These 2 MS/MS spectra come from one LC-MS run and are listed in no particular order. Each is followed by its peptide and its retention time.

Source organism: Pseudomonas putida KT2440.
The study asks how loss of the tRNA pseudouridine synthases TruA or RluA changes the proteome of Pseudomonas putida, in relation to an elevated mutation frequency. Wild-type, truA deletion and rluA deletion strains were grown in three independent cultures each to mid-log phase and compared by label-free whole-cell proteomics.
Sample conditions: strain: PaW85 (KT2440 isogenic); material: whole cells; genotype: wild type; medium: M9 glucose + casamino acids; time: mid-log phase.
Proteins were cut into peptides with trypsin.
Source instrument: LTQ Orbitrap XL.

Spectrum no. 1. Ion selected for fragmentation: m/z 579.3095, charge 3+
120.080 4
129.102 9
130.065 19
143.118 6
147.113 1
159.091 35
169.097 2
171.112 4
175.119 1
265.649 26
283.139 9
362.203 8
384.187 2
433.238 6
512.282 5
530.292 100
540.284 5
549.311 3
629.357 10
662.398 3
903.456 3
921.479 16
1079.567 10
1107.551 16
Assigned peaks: y1-H2O 129.102, a2 143.118, y1 147.113, immonium W 159.091, internal PA 169.097, b2 171.112, y5++ 265.649, internal PAN 283.139, y3 362.203, internal PANT 384.187, y4 433.238, y5-H2O 512.282, y5 530.292, b5 549.311, y6 629.357, b6 662.398, b9-H2O 903.456, b9 921.479, a10 1079.567, b10 1107.551
Peptide: VAQLHIDSGWVPANTK (firm, 99%)
RT (min): 133.0

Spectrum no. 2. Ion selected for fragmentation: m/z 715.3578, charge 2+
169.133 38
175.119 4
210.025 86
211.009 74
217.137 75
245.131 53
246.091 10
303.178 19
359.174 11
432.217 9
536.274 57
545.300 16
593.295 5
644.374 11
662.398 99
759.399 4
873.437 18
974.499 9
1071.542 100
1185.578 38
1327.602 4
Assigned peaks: y1 175.119, a2 217.137, b2 245.131, internal MN 246.091, y2 303.178, b3 359.174, y3 432.217, y9++ 536.274, y4 545.300, y10++ 593.295, y5 644.374, y6 759.399, y7 873.437, y8 974.499, y9 1071.542, y10 1185.578
Peptide: IMNPTNDVLEQR (firm, 99%)
RT (min): 112.8